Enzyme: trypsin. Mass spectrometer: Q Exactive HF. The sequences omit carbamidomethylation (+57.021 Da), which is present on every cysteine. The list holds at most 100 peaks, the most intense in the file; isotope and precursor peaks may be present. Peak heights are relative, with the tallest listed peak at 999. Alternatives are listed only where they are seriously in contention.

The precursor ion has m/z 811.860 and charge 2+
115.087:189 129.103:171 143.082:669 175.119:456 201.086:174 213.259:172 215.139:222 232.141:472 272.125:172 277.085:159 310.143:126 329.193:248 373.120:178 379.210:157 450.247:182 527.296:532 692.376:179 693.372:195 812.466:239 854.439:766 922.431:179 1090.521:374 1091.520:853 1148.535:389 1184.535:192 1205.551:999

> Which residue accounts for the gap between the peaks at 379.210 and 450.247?
Between the peaks lies a gap of 71.037, matching alanine (A), for which the residue mass is 71.037.

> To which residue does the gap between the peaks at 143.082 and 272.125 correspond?
The spacing comes out at 129.043. That corresponds to glutamate (E), residue mass 129.043.

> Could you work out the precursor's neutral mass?
With 1.00728 as the proton mass, (m/z − 1.00728) × 2 = 1621.705 Da.

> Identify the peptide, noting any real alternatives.
AAEM[Oxidation]GGPADDLEAFGR [very strong, 99%]

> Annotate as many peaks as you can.
b2 (143.082), y2 (232.141), y1 (175.119), y10 (1090.521), a2 (115.087), y4 (450.247), y6 (692.376), y8 (922.431), b3 (272.125), y3 (379.210)

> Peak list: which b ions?
b2 and b3.

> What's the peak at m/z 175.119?
The ion observed at m/z 175.119 is y1. It represents the last residue (R), charge 1+.